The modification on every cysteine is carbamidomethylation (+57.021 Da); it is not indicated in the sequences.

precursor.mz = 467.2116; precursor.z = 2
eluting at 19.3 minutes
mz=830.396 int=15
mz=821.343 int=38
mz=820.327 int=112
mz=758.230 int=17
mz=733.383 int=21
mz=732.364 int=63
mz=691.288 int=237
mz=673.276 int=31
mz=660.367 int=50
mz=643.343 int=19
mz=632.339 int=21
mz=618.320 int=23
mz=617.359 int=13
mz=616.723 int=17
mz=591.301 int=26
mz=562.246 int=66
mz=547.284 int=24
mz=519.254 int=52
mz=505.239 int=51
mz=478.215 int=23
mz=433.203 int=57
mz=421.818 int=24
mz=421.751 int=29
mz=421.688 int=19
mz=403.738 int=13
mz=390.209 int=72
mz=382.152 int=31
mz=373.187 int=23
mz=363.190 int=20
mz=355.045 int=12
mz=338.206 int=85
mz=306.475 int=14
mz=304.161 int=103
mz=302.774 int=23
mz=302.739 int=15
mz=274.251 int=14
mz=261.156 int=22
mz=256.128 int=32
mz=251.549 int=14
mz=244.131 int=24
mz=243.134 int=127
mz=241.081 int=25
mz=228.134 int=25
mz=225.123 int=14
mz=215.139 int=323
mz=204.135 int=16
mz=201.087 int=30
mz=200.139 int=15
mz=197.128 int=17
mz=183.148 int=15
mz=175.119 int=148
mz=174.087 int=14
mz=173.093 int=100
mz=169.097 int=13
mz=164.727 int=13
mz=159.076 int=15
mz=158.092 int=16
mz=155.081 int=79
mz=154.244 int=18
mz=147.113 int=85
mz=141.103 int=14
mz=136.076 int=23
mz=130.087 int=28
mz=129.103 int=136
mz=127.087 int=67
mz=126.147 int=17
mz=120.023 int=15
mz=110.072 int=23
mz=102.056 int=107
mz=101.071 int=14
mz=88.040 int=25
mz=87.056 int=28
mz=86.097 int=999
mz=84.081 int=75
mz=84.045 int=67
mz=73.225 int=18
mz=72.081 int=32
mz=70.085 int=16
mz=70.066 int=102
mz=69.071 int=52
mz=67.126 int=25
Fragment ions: y1 175.119 | y2 304.161 | y3 433.203 | y4 562.246 | y5 691.288 | y6 820.327 | b2 243.134 | y1-NH3 158.092 | y5-H2O 673.276 | b2-H2O 225.123 | a2 215.139 | Imm-E-H2O 84.045 | Imm-L/I 86.097 | Imm-E 102.056
Assignment: IEEEEER
How sure: good, 95%
Close rivals: none
Modifications: none
Formula: C37H60N10O18
Theoretical neutral mass: 932.4087 Da
Precursor error: -0.1 ppm
Explained intensity: 53%
Backbone bonds with an ion: 6 of 6
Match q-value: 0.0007
Order not shown by the fragments: none

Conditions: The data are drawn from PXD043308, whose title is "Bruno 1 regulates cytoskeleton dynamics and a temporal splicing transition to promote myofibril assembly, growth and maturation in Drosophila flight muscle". Sample from Drosophila melanogaster. Recorded for this sample: material: flight muscle. Digestion: trypsin. Fragmentation was carried out by HCD, with Q Exactive HF as the instrument.